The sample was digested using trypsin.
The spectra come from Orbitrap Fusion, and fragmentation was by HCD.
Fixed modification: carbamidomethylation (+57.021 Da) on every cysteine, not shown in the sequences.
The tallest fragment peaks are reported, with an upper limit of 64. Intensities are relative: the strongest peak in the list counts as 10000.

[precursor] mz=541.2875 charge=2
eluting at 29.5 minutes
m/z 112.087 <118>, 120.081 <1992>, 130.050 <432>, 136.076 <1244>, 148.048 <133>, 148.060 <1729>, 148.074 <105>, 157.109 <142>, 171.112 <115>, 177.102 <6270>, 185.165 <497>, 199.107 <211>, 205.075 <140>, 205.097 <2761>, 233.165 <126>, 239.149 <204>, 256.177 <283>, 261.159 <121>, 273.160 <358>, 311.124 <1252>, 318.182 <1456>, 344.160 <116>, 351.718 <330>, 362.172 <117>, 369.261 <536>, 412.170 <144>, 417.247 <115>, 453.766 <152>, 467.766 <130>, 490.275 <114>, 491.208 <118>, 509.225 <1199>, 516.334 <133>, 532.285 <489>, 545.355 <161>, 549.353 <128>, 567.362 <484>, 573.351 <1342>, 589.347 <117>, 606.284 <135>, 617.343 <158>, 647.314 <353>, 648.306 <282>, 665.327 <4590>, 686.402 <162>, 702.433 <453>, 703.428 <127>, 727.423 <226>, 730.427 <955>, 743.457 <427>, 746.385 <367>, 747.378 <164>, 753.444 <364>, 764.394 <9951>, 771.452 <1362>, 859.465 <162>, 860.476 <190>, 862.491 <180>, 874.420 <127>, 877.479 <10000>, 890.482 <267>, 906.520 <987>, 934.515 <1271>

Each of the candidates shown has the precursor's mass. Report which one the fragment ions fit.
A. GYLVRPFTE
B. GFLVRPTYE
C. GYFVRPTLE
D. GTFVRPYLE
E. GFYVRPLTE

B
Totals of matched b and y ions: 5 for A, 14 for B, 3 for C, 3 for D and 5 for E.

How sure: 0.99
Assignments: [(112.09, "imm R-NH3"), (120.08, "imm F"), (130.05, "y1-H2O"), (136.08, "imm Y"), (148.06, "y1"), (171.11, "int(PT-CO)"), (177.10, "a2"), (199.11, "int(PT)"), (205.10, "b2"), (233.17, "int(FL-CO)"), (256.18, "int(VR)"), (261.16, "int(FL)"), (311.12, "y2"), (318.18, "b3"), (344.16, "int(PTY-H2O)"), (362.17, "int(PTY)"), (369.26, "int(LVR)"), (412.17, "y3"), (417.25, "b4"), (467.77, "b8^2"), (509.23, "y4"), (532.29, "precursor-H2O^2"), (545.36, "a5"), (573.35, "b5"), (647.31, "y5-H2O"), (665.33, "y5"), (743.46, "a7"), (746.39, "y6-H2O"), (753.44, "b7-H2O"), (764.39, "y6"), (771.45, "b7"), (859.47, "y7-H2O"), (877.48, "y7"), (906.52, "a8"), (934.52, "b8")]